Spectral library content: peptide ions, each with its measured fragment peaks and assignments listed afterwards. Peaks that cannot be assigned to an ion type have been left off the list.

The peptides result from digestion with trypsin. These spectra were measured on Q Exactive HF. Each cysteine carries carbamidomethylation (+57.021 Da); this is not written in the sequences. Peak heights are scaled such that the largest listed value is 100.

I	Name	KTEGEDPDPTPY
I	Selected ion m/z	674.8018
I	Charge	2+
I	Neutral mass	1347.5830
m/z (Th),Intensity,assignment
171.113,3,internal PT-CO
181.097,2,internal PT-H2O
182.081,2,y1
199.108,3,internal PT
213.087,3,internal DP
230.150,1,b2
231.098,1,internal TE
279.134,100,y2
328.115,1,internal DPD
359.193,1,b3
380.184,1,y3
411.188,2,internal PDPT
459.225,2,y4-H2O
545.258,3,b5
642.274,2,b6-H2O
660.285,14,b6
665.793,1,parent-H2O²⁺
854.354,2,b8-H2O
872.365,12,b8
1042.468,1,a10
1052.454,5,b10-H2O
1070.465,13,b10
//
Confidence: firm

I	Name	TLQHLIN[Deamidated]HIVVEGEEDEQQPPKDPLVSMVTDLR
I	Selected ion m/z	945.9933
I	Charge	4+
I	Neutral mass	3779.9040
m/z (Th),Intensity,assignment
288.203,52,y2
323.209,9,internal PPK
438.235,11,internal PPKD
470.756,8,b8-H2O²⁺
479.264,11,internal HLIN[Deamidated]
479.760,100,b8²⁺
504.277,7,y4
536.302,45,b9²⁺
585.837,39,b10²⁺
593.343,17,b5
603.349,6,y5
635.371,12,b11²⁺
699.893,10,b12²⁺
706.426,14,b6
734.390,6,y6
784.432,43,y14²⁺
821.428,27,y7
920.488,10,y8
940.498,7,b8-H2O
958.512,30,b8
1071.600,8,b9
1099.042,8,y19²⁺
1130.627,46,y10
1192.082,24,y21²⁺
1245.654,11,y11
1248.091,9,y22-NH3²⁺
1256.609,19,y22²⁺
1306.144,27,y23²⁺
1355.676,21,y24²⁺
1470.811,10,y13
1567.855,43,y14
//
Confidence: good